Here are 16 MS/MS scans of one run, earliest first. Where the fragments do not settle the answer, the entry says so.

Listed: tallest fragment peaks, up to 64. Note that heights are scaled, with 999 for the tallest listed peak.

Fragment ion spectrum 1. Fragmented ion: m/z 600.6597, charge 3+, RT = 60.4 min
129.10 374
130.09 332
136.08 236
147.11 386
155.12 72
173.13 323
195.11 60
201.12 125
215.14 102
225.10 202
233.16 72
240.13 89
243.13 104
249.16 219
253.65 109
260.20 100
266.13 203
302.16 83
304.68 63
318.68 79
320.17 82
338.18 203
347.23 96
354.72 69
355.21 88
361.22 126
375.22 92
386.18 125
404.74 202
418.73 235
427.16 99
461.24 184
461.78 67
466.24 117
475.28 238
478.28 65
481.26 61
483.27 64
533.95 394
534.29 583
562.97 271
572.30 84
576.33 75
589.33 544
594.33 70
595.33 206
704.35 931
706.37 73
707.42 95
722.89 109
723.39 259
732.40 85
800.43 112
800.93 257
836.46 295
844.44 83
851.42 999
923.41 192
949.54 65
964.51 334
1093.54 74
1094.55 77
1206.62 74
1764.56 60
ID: LTHQKVELFDNQSIK
Estimated probability: 75%
Other possibilities: none
Ion assignments:
y1-H2O: 129.10
y1-NH3: 130.09
y1: 147.11
int. SI-CO: 173.13
int. SI: 201.12
b2: 215.14
int. EL: 243.13
y2: 260.20
int. HQ: 266.13
b5++: 304.68
y3: 347.23
b7++: 418.73
y4: 475.28
y14+++: 562.97
y5-NH3: 572.30
y5: 589.33
y6: 704.35
b6: 707.42
b7: 836.46
y7: 851.42
b8: 949.54
y8: 964.51
y9: 1093.54
y9 iso1: 1094.55

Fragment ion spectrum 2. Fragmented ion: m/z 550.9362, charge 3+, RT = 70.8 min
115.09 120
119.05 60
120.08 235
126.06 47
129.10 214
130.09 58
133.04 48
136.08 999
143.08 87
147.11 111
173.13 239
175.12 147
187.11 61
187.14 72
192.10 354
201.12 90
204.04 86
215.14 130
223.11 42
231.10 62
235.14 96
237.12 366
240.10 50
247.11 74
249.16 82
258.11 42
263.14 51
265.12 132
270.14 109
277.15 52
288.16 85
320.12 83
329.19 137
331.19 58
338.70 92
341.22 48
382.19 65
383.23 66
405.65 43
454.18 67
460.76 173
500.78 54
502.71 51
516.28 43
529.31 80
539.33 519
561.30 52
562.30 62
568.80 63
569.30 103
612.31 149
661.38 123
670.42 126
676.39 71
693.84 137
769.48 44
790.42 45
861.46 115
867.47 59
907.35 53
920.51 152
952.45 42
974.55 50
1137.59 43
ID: YTYSSEPFHPLPGR
Estimated probability: 99%
Other possibilities: none
Ion assignments:
immonium F: 120.08
immonium Y: 136.08
y1: 175.12
a2: 237.12
b2-H2O: 247.11
b2: 265.12
y3: 329.19
y6++: 338.70
int. PFH: 382.19
y8++: 460.76
y9-H2O++: 516.28
y5: 539.33
y10++: 568.80
y11++: 612.31
y6: 676.39
y12++: 693.84
y8: 920.51

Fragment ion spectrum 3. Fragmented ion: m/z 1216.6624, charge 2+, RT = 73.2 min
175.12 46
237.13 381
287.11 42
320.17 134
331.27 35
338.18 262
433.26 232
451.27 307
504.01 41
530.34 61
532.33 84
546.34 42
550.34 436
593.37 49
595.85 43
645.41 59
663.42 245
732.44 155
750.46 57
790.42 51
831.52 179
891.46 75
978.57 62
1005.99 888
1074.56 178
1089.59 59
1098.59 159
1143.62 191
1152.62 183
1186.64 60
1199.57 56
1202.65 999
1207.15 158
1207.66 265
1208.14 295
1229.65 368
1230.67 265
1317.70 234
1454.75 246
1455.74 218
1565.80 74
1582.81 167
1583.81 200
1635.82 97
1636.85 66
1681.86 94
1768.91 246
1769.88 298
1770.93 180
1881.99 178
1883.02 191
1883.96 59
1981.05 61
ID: VHTIVISVQHDPTITMENLRK picked at isotope +1
Estimated probability: 99%
Other possibilities: none
Ion assignments:
b2: 237.13
b3-H2O: 320.17
b3: 338.18
b4-H2O: 433.26
b4: 451.27
y4: 530.34
b5-H2O: 532.33
b5: 550.34
b6-H2O: 645.41
b6: 663.42
b7-H2O: 732.44
b7: 750.46
y6: 790.42
b8-H2O: 831.52
y7: 891.46
y19-NH3++: 1089.59
y10: 1202.65
precursor-H2O++: 1207.15
precursor-NH3++: 1207.66
b11: 1229.65
y11: 1317.70
y12: 1454.75
y13-NH3: 1565.80
y13: 1582.81
y13 iso1: 1583.81
y14: 1681.86
y15: 1768.91
y16: 1881.99
b17-H2O: 1883.96
y17: 1981.05

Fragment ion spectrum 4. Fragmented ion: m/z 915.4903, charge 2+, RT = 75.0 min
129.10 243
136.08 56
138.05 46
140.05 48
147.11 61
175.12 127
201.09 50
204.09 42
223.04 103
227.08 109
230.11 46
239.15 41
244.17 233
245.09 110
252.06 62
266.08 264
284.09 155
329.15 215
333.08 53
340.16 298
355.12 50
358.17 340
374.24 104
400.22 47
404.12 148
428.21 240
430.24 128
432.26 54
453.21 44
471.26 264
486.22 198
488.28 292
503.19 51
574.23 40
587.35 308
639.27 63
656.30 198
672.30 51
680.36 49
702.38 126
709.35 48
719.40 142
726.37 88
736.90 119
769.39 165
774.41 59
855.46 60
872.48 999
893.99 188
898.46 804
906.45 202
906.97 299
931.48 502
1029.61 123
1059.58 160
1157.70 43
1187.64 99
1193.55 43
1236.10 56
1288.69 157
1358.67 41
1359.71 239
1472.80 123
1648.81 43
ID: [+43.0058]-GGSIIATQKPDITTAASR
Estimated probability: 80%
Other possibilities: none
Ion assignments:
b2-H2O: 140.05
y1: 175.12
b3-H2O: 227.08
int. AAS: 230.11
b3: 245.09
b4-H2O: 340.16
b4: 358.17
b5: 471.26
y13++: 680.36
y7-NH3: 702.38
y7: 719.40
y14++: 736.90
precursor-NH3++: 906.97
y9: 931.48
y10: 1059.58
y11: 1187.64
y12: 1288.69
y13: 1359.71
y14: 1472.80

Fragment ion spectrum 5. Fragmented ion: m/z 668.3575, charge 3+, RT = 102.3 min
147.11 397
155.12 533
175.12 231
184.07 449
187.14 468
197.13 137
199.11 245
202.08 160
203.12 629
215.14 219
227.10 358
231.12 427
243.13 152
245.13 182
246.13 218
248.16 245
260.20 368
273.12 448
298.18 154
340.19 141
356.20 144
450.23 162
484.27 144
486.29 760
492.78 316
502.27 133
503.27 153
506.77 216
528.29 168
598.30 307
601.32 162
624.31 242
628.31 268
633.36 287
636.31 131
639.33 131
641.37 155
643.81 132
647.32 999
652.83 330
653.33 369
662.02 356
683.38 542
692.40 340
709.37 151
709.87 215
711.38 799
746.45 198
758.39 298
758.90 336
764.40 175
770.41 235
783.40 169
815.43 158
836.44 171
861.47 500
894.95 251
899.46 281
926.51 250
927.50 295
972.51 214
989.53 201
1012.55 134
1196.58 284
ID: NRKELEELQDLFPEIK picked at isotope +2
Estimated probability: 99%
Other possibilities: none
Ion assignments:
y1: 147.11
y2: 260.20
b7++: 450.23
y4: 486.29
b8++: 506.77
b4: 528.29
b10++: 628.31
y5: 633.36
b5: 641.37
precursor-NH3+++: 662.02
y6: 746.45
b12++: 758.39
b12++ iso1: 758.90
b6: 770.41
y7: 861.47
b7: 899.46
y8-NH3: 972.51
y8: 989.53
b8: 1012.55

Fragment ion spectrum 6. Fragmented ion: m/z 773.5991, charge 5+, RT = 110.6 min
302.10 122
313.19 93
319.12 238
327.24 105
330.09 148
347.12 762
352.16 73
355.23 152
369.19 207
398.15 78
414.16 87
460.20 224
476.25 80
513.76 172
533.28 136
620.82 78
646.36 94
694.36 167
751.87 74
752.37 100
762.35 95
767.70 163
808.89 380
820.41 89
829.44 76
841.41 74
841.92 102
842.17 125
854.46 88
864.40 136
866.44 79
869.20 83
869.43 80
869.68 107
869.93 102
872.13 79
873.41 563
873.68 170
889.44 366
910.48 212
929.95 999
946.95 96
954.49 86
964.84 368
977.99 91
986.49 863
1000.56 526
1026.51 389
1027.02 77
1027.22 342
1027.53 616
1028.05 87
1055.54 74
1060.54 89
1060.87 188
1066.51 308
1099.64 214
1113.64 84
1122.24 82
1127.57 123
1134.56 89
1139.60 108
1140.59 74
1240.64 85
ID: AVALQSNTWYDQTGFKPAAYISDHVVPEASKDLLK picked at isotope +1
Estimated probability: 80%
Other possibilities: none
Ion assignments:
a4: 327.24
b4: 355.23
y23+++: 829.44
y24+++: 872.13
y25+++: 910.48
y26+++: 964.84
y9: 1000.56
y28+++: 1060.54
y28+++ iso1: 1060.87
y10: 1099.64
y30+++: 1127.57
b10: 1134.56

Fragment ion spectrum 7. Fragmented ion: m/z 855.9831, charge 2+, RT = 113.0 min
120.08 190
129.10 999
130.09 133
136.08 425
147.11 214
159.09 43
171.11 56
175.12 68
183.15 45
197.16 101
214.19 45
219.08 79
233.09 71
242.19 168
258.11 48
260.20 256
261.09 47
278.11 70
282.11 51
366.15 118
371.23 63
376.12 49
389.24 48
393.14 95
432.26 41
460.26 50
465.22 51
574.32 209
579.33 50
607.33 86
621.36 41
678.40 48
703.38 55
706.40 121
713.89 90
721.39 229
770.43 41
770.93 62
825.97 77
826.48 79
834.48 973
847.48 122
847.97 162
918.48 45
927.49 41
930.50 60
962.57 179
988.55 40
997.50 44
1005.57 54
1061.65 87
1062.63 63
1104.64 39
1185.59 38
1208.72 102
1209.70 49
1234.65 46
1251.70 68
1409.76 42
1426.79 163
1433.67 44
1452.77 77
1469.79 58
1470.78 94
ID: KISMFVK[+43.0058]LFGQELK
Estimated probability: 90%
Other possibilities: none
Ion assignments:
immonium F: 120.08
y1-H2O: 129.10
y1-NH3: 130.09
y1: 147.11
a2: 214.19
int. SM: 219.08
b2: 242.19
int. QE: 258.11
y2: 260.20
int. SMF: 366.15
y3-H2O: 371.23
y3: 389.24
a4: 432.26
b4: 460.26
int. SMFV: 465.22
y5: 574.32
a5: 579.33
b5: 607.33
a6: 678.40
y6-H2O: 703.38
b6: 706.40
y6: 721.39
y7: 834.48
precursor-NH3++: 847.48
precursor-NH3++ iso1: 847.97
y8-NH3: 988.55
y8: 1005.57
y9: 1104.64
y10: 1251.70
y12-NH3: 1452.77
y12: 1469.79
y12 iso1: 1470.78

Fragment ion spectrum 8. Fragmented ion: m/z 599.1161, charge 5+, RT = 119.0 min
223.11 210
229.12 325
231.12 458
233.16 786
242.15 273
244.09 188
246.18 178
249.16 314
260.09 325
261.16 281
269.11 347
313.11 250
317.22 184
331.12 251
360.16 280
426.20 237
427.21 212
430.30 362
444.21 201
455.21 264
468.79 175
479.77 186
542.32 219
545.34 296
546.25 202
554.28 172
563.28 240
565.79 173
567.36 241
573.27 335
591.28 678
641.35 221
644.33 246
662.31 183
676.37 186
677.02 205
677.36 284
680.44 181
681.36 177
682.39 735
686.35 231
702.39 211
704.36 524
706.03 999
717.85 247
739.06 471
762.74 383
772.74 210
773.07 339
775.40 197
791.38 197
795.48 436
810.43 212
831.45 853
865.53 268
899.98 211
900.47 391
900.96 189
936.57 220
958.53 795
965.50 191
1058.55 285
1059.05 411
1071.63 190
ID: LFSDGALAVSVMHPDKSYIYLHDLLGK picked at isotope +2
Estimated probability: 99%
Other possibilities: none
Ion assignments:
int. DL: 229.12
int. VM: 231.12
a2: 233.16
int. GAL: 242.15
int. DGA: 244.09
int. SDG: 260.09
b2: 261.16
int. MH: 269.11
y3: 317.22
int. SDGA: 331.12
y4: 430.30
int. SVMH: 455.21
y8++: 479.77
y5: 545.34
a6: 563.28
b6-H2O: 573.27
b6: 591.28
a7: 676.37
y17+++: 677.02
y17+++ iso1: 677.36
y6: 682.39
b7-H2O: 686.35
b7: 704.36
y18+++: 706.03
y19+++: 739.06
y20+++: 762.74
b8: 775.40
y7: 795.48
y14++: 831.45
y15++: 899.98
y8: 958.53
y16++: 965.50
y18++: 1058.55
y18++ iso1: 1059.05
y9: 1071.63

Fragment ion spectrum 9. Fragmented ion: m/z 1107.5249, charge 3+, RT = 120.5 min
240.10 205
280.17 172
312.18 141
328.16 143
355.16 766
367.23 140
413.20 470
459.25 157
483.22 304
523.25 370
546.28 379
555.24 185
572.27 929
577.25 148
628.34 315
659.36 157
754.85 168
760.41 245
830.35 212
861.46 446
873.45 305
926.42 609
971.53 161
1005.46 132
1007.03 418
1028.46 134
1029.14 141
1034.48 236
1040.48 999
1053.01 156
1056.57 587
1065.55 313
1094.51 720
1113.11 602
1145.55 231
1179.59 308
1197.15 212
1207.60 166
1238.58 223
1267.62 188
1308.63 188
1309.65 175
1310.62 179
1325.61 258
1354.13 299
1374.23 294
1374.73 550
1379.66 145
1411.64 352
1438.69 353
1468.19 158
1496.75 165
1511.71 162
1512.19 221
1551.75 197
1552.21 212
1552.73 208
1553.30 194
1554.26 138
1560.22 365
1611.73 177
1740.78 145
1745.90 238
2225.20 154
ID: SLPSLDSSQDWHLLESSEENGFTTLSFHR picked at isotope +1
Estimated probability: 99%
Other possibilities: none
Ion assignments:
b3-H2O: 280.17
y2: 312.18
int. PSLD: 413.20
y3: 459.25
y4: 546.28
y5: 659.36
y6: 760.41
y7: 861.46
y27+++: 1040.48
y9: 1065.55
y19++: 1145.55
y10: 1179.59
y11: 1308.63
y23++: 1354.13
y24++: 1411.64
y25++: 1468.19
y27++: 1560.22
y14: 1611.73
y15: 1740.78

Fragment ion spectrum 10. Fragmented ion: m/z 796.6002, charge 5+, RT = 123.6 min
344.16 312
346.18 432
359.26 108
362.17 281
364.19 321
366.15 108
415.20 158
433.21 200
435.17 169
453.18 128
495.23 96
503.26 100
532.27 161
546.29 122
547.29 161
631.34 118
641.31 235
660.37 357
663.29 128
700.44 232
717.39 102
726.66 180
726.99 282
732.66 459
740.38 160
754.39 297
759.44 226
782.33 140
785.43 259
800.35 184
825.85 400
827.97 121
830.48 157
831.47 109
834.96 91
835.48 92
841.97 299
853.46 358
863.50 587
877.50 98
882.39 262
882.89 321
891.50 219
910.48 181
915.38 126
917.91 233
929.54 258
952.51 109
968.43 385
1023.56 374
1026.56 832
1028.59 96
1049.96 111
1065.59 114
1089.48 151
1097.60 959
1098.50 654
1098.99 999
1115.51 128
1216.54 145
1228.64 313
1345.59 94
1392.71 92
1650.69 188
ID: IPAAAC[+57.0215]GIVGLKPTYGLVPYTAISSMETSLDHC[+57.0215]GPMAK picked at isotope +2
Estimated probability: 99%
Other possibilities: none
Ion assignments:
int. PTY-H2O: 344.16
int. PTY: 362.17
int. PYTA: 433.21
y5: 503.26
int. PTYGL: 532.27
int. PYTAI: 546.29
int. PTYGLV: 631.34
b7: 641.31
y6: 663.29
y20+++: 732.66
b8: 754.39
y14++: 782.33
b16++: 785.43
y7: 800.35
y15++: 825.85
b17++: 841.97
b9: 853.46
y16++: 882.39
y16++ iso1: 882.89
b18++: 891.50
b10: 910.48
y8: 915.38
y17++: 917.91
y18++: 968.43
b11: 1023.56
y19++: 1049.96
y20-H2O++: 1089.48
y20++: 1098.50
y10: 1115.51
y11: 1216.54
y12: 1345.59
y15: 1650.69

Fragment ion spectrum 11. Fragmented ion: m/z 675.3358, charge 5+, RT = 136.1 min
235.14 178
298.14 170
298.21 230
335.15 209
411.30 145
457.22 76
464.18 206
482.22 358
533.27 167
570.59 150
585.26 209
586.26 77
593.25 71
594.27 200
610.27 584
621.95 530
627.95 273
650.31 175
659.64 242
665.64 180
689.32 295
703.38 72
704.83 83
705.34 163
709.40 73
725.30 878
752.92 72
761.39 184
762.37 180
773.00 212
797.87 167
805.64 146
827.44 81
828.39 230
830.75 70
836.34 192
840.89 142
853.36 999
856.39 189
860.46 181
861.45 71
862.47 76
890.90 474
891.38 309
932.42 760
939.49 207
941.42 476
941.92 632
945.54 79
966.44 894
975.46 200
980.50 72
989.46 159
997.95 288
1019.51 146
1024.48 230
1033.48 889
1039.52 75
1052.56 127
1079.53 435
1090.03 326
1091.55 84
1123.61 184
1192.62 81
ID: ARNDELKHWEEDADATLALIILQDQFC[+57.0215]R picked at isotope +2
Estimated probability: 99%
Other possibilities: none
Ion assignments:
int. LAL: 298.21
y2: 335.15
int. LALI: 411.30
b4: 457.22
y3: 482.22
b14+++: 570.59
b5: 586.26
y4-NH3: 593.25
b15+++: 594.27
y4: 610.27
b16+++: 627.95
b17+++: 665.64
b18+++: 689.32
b11++: 704.83
y5: 725.30
b13++: 797.87
b7: 827.44
y6-NH3: 836.34
y6: 853.36
b15++: 890.90
b16-H2O++: 932.42
b16++: 941.42
b16++ iso1: 941.92
y7: 966.44
b17-NH3++: 989.46
b17++: 997.95
b18-H2O++: 1024.48
b18++: 1033.48
y8: 1079.53
b19++: 1090.03
y9: 1192.62

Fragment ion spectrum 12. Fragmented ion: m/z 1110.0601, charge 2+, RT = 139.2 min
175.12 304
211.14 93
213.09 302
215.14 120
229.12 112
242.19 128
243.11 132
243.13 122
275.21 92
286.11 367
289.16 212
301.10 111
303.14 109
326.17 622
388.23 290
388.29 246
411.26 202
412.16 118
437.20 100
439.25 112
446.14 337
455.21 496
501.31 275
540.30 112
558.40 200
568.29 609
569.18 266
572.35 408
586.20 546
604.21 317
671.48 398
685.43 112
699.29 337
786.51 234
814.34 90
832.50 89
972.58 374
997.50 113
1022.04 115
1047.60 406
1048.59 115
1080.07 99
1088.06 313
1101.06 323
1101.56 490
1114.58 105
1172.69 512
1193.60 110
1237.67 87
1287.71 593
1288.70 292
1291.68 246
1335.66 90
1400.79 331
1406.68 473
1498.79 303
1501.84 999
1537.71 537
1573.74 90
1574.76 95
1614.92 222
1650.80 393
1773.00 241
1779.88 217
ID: IPDLELMDEDTNFIALVNR picked at isotope +1
Estimated probability: 99%
Other possibilities: none
Ion assignments:
y1: 175.12
b2: 211.14
y2: 289.16
b3: 326.17
y3: 388.23
a4: 411.26
b4: 439.25
int. PDLE: 455.21
y4: 501.31
a5: 540.30
b5: 568.29
y5: 572.35
y6: 685.43
y7: 832.50
y9: 1047.60
precursor-NH3++: 1101.06
precursor-NH3++ iso1: 1101.56
y11: 1291.68
y12: 1406.68
y13: 1537.71
y14: 1650.80
y15: 1779.88

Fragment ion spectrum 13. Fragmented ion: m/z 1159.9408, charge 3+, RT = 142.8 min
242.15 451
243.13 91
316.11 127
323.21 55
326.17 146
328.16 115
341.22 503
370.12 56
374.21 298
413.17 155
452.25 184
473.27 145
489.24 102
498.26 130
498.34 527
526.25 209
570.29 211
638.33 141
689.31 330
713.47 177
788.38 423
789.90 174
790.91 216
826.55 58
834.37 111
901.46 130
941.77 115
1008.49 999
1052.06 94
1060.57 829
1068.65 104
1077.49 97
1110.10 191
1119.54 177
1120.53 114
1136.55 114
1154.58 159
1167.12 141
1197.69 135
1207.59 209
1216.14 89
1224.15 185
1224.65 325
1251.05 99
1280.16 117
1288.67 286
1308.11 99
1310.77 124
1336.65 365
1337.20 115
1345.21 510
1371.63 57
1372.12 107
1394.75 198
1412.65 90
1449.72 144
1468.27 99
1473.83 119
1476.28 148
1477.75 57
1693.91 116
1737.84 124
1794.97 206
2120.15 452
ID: AEDPIYVLENNVPIDTGYYLENQLSKPLLR picked at isotope +1
Estimated probability: 99%
Other possibilities: none
Ion assignments:
int. QL: 242.15
int. LE: 243.13
b3: 316.11
int. DPI: 326.17
int. NNV: 328.16
int. PIY: 374.21
b4: 413.17
int. PIYV: 473.27
int. DPIY: 489.24
a5: 498.26
y4: 498.34
b5: 526.25
b6: 689.31
y6: 713.47
b7: 788.38
y7: 826.55
b8: 901.46
y18-NH3++: 1052.06
y18++: 1060.57
y9: 1068.65
y19++: 1110.10
y20++: 1167.12
y10: 1197.69
y21++: 1224.15
y21++ iso1: 1224.65
y22-NH3++: 1280.16
y22++: 1288.67
y11: 1310.77
y23++: 1345.21
y24++: 1394.75
y12: 1473.83
y25++: 1476.28
y14: 1693.91
y15: 1794.97
y18: 2120.15

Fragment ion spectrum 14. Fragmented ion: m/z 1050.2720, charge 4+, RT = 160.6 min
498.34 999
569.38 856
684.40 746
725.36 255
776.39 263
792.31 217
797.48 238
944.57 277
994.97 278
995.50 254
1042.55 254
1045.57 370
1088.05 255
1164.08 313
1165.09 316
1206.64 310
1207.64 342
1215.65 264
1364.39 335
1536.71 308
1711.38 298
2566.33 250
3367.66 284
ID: TNHLVTVEGGWPHFGVGAEIAATVMESEAFDFLDAPIIR picked at isotope +1
Estimated probability: 55%
Other possibilities: none
Ion assignments:
y4: 498.34
y5: 569.38
y6: 684.40
y7: 797.48
y8: 944.57
b19++: 994.97
y9-NH3: 1042.55
b23-H2O++: 1164.08
y10: 1206.64
y10 iso1: 1207.64

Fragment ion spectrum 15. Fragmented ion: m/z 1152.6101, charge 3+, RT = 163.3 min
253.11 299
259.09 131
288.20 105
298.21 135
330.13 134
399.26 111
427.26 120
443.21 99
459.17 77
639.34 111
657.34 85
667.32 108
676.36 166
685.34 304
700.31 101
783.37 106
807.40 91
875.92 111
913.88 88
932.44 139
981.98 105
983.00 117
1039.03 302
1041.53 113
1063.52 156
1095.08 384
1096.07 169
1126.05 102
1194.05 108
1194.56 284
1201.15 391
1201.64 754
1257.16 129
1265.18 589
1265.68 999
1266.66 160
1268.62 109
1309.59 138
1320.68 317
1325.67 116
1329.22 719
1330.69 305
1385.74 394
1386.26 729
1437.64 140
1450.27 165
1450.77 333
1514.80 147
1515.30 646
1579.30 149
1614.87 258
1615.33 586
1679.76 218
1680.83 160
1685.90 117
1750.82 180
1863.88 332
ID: LLAEEELQQVILLVIANKQDMANAMTASEIR picked at isotope +1
Estimated probability: 85%
Other possibilities: none
Ion assignments:
int. EE: 259.09
y2: 288.20
b3: 298.21
int. AEE: 330.13
a4: 399.26
b4: 427.26
int. LAEE: 443.21
int. AEEE: 459.17
b6-H2O: 667.32
y6: 676.36
b6: 685.34
y14++: 783.37
y7: 807.40
y16++: 875.92
y17++: 932.44
y18++: 981.98
y10: 1063.52
y20++: 1095.08
y11: 1194.56
y22++: 1201.15
y23++: 1265.18
y23++ iso1: 1265.68
y12: 1309.59
y24-NH3++: 1320.68
y24++: 1329.22
y25++: 1385.74
y13: 1437.64
y26++: 1450.27
y26++ iso1: 1450.77
y27++: 1514.80
y27++ iso1: 1515.30
y28++: 1579.30
y15: 1679.76
y16: 1750.82
y17: 1863.88

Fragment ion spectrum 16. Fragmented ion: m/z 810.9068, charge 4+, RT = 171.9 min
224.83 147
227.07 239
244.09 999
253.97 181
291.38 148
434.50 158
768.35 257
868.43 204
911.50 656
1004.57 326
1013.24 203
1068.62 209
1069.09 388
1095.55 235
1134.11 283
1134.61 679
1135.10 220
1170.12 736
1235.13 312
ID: unassigned

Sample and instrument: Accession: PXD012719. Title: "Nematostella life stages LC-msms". Organism of origin: Nematostella vectensis. Digested with trypsin. Instrument: Q Exactive; fragmentation: HCD.